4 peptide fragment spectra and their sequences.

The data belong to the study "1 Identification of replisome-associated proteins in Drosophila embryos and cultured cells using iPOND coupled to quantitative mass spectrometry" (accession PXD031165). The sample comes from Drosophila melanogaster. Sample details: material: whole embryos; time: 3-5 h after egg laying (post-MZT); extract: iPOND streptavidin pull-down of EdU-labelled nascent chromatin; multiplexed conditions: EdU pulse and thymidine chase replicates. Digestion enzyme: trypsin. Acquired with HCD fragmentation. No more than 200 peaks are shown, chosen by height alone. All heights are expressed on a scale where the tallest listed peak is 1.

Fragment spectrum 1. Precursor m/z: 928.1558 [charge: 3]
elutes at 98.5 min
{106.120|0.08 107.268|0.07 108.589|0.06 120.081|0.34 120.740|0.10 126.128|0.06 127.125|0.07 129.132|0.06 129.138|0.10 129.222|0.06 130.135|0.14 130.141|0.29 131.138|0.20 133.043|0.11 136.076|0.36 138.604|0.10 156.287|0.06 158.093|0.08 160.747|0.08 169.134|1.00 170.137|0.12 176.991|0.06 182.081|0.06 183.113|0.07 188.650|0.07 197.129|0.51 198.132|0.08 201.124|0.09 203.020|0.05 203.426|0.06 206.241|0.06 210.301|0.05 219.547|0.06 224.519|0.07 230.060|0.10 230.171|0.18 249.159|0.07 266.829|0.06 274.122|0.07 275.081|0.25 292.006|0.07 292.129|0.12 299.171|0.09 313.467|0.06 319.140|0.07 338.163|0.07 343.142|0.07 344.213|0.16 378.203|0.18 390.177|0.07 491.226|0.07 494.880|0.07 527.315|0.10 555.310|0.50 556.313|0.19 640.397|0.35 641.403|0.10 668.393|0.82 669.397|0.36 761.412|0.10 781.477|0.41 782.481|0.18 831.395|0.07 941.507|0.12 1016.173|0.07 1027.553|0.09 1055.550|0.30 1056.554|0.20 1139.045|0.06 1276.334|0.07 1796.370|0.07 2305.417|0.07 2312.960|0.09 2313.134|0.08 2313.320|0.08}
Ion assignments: y1+ +Y (182.081) | y3+ +PV (378.203) | b2+ +(tmt)-GG (344.213) | b5+ +PGG (555.310) | b6+ +I (668.393) | b7+ +I (781.477) | b8+ +C(cam) (941.507) | b9+ +N (1055.550) | a5+ (527.315) | a6+ (640.397) | a9+ (1027.553) | internal NAI (299.171) | internal GFN (319.140) | internal GFNA (390.177) | Imm-F (120.081) | Imm-C(cam) (133.043) | Imm-Y (136.076) | tag ion (230.171) | reporter ion (126.128) | reporter ion (127.125) | reporter ion (129.132) | reporter ion (129.138) | reporter ion (130.135) | reporter ion (130.141) | reporter ion (131.138) | b5+ iso1 (556.313) | a6+ iso1 (641.403) | b6+ iso1 (669.397) | b7+ iso1 (782.481) | b9+ iso1 (1056.554)
Suggested sequence: (tmt)-GGPGGIIC(cam)NIGSVTGFNAIYQVPVY
Reliability: fairly high, 90%
Precursor error: +3.3 ppm
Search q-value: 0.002

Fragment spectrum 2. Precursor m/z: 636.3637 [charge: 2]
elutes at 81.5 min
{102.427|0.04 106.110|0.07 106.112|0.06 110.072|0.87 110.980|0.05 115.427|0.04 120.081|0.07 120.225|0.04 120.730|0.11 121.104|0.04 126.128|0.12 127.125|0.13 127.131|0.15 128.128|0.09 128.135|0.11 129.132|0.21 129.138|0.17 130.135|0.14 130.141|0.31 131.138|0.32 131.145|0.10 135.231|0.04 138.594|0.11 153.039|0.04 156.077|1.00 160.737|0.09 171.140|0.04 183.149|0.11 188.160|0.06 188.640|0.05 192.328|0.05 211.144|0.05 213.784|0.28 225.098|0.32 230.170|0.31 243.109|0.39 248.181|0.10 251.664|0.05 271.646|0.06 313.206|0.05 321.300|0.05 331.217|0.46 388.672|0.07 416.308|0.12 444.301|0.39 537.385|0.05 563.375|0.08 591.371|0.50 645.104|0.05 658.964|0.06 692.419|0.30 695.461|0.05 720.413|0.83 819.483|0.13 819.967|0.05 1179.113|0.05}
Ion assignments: y1+ +H (156.077) | y2+ +S (243.109) | b1+ +(tmt)-T (331.217) | b2+ +I (444.301) | b3+ +F (591.371) | b4+ +E (720.413) | b5+ +V (819.483) | y2-H2O+ (225.098) | a2+ (416.308) | a3+ (563.375) | a4+ (692.419) | internal PL-CO (183.149) | internal PL (211.144) | Imm-H (110.072) | Imm-F (120.081) | tag ion (230.170) | reporter ion (126.128) | reporter ion (127.125) | reporter ion (127.131) | reporter ion (128.128) | reporter ion (128.135) | reporter ion (129.132) | reporter ion (129.138) | reporter ion (130.135) | reporter ion (130.141) | reporter ion (131.138) | reporter ion (131.145)
Suggested sequence: (tmt)-TIFEVPLSH
Reliability: high, 99%
Precursor error: +0.3 ppm
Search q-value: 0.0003

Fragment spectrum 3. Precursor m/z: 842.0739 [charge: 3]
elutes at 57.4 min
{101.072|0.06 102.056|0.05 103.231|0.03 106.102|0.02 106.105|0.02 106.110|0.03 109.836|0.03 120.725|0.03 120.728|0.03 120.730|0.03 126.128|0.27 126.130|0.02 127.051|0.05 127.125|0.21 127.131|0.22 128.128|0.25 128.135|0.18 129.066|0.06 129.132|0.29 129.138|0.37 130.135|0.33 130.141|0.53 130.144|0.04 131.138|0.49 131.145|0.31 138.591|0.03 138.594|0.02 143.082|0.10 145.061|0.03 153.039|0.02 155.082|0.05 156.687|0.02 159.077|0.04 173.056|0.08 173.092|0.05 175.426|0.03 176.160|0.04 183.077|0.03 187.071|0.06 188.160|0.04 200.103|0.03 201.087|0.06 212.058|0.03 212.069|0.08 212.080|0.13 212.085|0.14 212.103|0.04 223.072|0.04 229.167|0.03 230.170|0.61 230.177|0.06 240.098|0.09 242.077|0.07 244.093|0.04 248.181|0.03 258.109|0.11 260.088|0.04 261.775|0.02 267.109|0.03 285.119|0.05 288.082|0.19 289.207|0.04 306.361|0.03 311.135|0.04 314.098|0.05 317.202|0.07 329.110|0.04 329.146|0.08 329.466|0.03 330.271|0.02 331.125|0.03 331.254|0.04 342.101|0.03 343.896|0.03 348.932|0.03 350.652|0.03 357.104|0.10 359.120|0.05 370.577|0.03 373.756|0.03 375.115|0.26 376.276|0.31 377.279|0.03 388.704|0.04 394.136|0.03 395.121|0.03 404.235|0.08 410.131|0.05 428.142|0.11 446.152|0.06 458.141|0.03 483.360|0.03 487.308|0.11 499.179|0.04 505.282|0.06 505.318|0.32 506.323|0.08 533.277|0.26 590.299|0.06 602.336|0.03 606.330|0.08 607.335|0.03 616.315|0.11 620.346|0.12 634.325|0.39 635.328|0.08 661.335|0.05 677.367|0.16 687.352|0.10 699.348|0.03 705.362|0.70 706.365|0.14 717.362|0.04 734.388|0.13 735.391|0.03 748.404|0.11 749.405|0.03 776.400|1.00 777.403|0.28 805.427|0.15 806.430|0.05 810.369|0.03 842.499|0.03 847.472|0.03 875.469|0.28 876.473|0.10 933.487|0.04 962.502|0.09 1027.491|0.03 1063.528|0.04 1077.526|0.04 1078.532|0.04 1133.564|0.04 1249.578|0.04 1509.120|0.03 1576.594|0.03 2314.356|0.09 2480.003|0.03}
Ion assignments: y1+ +K(tmt) (376.276) | y2+ +E (505.318) | y3+ +D (620.346) | y4+ +N (734.388) | y5+ +A (805.427) | y6+ +Q (933.487) | y8+ +AE (1133.564) | b1+ +(tmt)-S (317.202) | b2+ +S (404.235) | b3+ +E (533.277) | b4+ +T (634.325) | b5+ +A (705.362) | b6+ +A (776.400) | b7+ +V (875.469) | b8+ +S (962.502) | b9+ +N(deam) (1077.526) | b11+ +GD (1249.578) | y2-H2O+ (487.308) | y3-H2O+ (602.336) | y4-NH3+ (717.362) | b4-H2O+ (616.315) | b5-H2O+ (687.352) | a1+ (289.207) | a3+ (505.282) | a4+ (606.330) | a5+ (677.367) | a6+ (748.404) | a7+ (847.472) | internal AA (143.082) | internal N(deam)G-CO (145.061) | internal TA-H2O (155.082) | internal DA-CO (159.077) | internal N(deam)G (173.056) | internal TA (173.092) | internal AE-H2O (183.077) | internal DA (187.071) | internal QA (200.103) | internal AE (201.087) | internal EQ-H2O (240.098) | internal SN(deam)G-H2O (242.077) | internal GDA (244.093) | internal EQ (258.109) | internal SN(deam)G (260.088) | internal N(deam)GD (288.082) | internal AEQ-H2O (311.135) | internal AEQ (329.146) | internal NDE (359.120) | internal SN(deam)GD (375.115) | Imm-Q (101.072) | Imm-E (102.056) | tag ion (230.170) | reporter ion (126.128) | reporter ion (126.130) | reporter ion (127.125) | reporter ion (127.131) | reporter ion (128.128) | reporter ion (128.135) | reporter ion (129.132) | reporter ion (129.138) | reporter ion (130.135) | reporter ion (130.141) | reporter ion (130.144) | reporter ion (131.138) | reporter ion (131.145) | y1+ iso1 (377.279) | y2+ iso1 (506.323) | a4+ iso1 (607.335) | b4+ iso1 (635.328) | b5+ iso1 (706.365) | y4+ iso1 (735.391) | a6+ iso1 (749.405) | b6+ iso1 (777.403) | y5+ iso1 (806.430) | b7+ iso1 (876.473) | b9+ iso1 (1078.532)
Suggested sequence: (tmt)-SSETAAVSN(deam)GDAAAEQANDEK(tmt)
Reliability: fairly high, 90%
Precursor error: +0.8 ppm

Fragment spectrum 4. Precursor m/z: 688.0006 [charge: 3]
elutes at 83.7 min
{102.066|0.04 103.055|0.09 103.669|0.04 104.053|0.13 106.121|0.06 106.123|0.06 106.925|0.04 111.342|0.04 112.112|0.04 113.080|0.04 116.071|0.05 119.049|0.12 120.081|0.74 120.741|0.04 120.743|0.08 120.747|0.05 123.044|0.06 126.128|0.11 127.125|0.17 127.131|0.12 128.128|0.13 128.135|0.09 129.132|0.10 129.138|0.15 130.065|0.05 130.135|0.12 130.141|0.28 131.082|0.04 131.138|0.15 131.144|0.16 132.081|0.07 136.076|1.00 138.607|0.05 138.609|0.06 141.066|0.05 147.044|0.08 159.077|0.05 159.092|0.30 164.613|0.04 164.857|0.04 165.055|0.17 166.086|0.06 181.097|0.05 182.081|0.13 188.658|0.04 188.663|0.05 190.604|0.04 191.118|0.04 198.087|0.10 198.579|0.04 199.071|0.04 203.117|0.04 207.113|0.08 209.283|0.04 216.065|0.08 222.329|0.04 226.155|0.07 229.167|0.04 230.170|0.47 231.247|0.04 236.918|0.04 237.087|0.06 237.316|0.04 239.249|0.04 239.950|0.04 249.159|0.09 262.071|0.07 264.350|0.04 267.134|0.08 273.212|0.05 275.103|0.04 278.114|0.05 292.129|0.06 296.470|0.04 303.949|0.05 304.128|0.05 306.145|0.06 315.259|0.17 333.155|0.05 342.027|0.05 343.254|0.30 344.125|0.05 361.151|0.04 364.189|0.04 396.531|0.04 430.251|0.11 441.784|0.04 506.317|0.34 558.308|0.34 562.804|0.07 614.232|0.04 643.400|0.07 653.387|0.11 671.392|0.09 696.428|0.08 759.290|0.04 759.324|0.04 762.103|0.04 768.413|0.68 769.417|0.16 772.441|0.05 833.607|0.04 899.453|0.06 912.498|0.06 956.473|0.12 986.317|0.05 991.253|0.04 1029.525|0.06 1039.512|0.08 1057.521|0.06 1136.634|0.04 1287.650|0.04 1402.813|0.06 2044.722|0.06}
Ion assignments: y1+ +Y (182.081) | b1+ +(tmt)-L (343.254) | b2+ +Y (506.317) | b3+ +F (653.387) | b4+ +D (768.413) | b5+ +M (899.453) | b6+ +G (956.473) | b7+ +T (1057.521) | y2-H2O+ (278.114) | b7-H2O+ (1039.512) | a1+ (315.259) | a7+ (1029.525) | internal GT-CO (131.082) | internal GT-H2O (141.066) | internal GT (159.077) | internal YQ (292.129) | internal SFA (306.145) | internal FAN (333.155) | Imm-M (104.053) | Imm-F (120.081) | Imm-Y (136.076) | tag ion (230.170) | reporter ion (126.128) | reporter ion (127.125) | reporter ion (127.131) | reporter ion (128.128) | reporter ion (128.135) | reporter ion (129.132) | reporter ion (129.138) | reporter ion (130.135) | reporter ion (130.141) | reporter ion (131.138) | reporter ion (131.144) | b4+ iso1 (769.417)
Suggested sequence: (tmt)-LYFDMGTLYQSFANY
Reliability: high, 99%
Precursor error: +2.1 ppm
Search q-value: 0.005